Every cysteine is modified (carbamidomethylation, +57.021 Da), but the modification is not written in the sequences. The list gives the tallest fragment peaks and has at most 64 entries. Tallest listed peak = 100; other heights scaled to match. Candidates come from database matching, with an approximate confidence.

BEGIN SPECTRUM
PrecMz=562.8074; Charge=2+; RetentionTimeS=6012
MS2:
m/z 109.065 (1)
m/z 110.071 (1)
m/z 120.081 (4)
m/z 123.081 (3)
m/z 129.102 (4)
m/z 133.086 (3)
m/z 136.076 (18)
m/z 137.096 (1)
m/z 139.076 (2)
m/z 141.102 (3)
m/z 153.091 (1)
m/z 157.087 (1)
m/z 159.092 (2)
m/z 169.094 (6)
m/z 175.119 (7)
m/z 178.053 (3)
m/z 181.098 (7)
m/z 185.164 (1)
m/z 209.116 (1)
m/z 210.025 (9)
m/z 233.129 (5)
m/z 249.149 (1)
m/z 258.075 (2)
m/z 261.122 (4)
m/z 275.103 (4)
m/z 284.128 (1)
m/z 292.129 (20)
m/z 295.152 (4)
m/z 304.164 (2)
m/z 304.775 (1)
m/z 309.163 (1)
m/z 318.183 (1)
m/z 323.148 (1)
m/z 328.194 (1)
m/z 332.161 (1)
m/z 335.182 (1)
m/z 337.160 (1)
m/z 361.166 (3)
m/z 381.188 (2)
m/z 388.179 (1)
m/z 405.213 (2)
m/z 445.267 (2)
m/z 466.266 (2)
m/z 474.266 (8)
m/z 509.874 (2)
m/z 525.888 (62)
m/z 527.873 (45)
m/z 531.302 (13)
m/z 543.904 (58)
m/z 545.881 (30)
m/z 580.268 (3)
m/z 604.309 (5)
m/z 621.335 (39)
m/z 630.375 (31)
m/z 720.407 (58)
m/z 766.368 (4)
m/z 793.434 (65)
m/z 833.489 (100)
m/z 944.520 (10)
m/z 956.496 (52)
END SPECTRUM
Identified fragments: imm. F at 120.081 | imm. Y at 136.076 | y1 at 175.119 | b2-NH3 at 275.103 | b2 at 292.129 | y2 at 304.164 | int(FGL) at 318.183 | b3 at 405.213 | y4 at 474.266 | y5-NH3 at 604.309 | y5 at 621.335 | y6 at 720.407 | y7 at 833.489 | y8-NH3 at 944.520
Matches: {"YQIVFGLER": 0.99}
Elemental formula: C53H81N13O14
Precursor error: -2.1 ppm
Explained intensity: 38%
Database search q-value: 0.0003
From protein: Uncharacterized protein (CHLRE_02g141100v5, A8J0N1)
Position in protein: 353-361
Organism: Chlamydomonas reinhardtii
Precursor neutral mass: 1123.600 Da
Residues whose order the peaks leave open: Y1-Q2, G6-L7
Another precursor seems to contribute: APYYVWIGR [z=2] - b3 at 332.161 | y4 at 531.302 | y5 at 630.375 | y6 at 793.434 | y7 at 956.496

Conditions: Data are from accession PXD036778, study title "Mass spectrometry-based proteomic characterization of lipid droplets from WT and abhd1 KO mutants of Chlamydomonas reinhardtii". Biological source: Chlamydomonas reinhardtii. Recorded for this sample: material: isolated lipid droplets; treatment: nitrogen starvation; genotype: abhd1-1 knockout. The protein sample was treated with trypsin for digestion. Measurements were performed with Q Exactive HF as the instrument.